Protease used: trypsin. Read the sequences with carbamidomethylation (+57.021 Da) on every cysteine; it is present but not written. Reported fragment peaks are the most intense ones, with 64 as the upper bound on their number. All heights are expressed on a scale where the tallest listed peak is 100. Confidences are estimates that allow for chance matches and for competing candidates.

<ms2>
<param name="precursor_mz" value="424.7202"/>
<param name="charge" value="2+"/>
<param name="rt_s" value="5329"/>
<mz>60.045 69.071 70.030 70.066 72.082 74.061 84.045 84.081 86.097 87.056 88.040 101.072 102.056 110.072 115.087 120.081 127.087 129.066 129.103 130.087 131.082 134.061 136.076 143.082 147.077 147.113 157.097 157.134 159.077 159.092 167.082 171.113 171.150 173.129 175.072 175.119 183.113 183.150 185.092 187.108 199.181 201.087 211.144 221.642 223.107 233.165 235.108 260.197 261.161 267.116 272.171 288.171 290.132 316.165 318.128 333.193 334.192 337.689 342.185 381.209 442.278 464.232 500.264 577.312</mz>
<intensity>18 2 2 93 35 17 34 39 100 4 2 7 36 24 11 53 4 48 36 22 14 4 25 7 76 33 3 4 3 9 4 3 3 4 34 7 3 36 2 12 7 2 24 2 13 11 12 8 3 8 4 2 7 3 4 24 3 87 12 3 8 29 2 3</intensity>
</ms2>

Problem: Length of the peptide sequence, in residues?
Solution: Residue count: 7.

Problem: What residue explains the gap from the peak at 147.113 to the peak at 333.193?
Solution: The gap amounts to 186.080; the matching residue is tryptophan (W) at residue mass 186.079.

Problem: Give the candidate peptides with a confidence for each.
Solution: SSPLMWK, probability 99%

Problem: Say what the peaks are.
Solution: {"147.113": "y1", "333.193": "y2", "464.232": "y3", "577.312": "y4", "337.689": "y5²⁺", "381.209": "y6²⁺", "175.072": "b2", "129.103": "y1-H2O", "130.087": "y1-NH3", "316.165": "y2-NH3", "60.045": "a1", "147.077": "a2", "157.097": "SP-CO internal", "167.082": "SP-H2O internal", "183.150": "PL-CO internal", "185.092": "SP internal", "211.144": "PL internal", "290.132": "MW-CO internal", "318.128": "MW internal", "342.185": "PLM internal", "70.066": "imm. P", "84.081": "imm. K-NH3", "86.097": "imm. L/I", "159.092": "imm. W"}

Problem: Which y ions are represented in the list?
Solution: y1, y2, y3, y4, y5 and y6.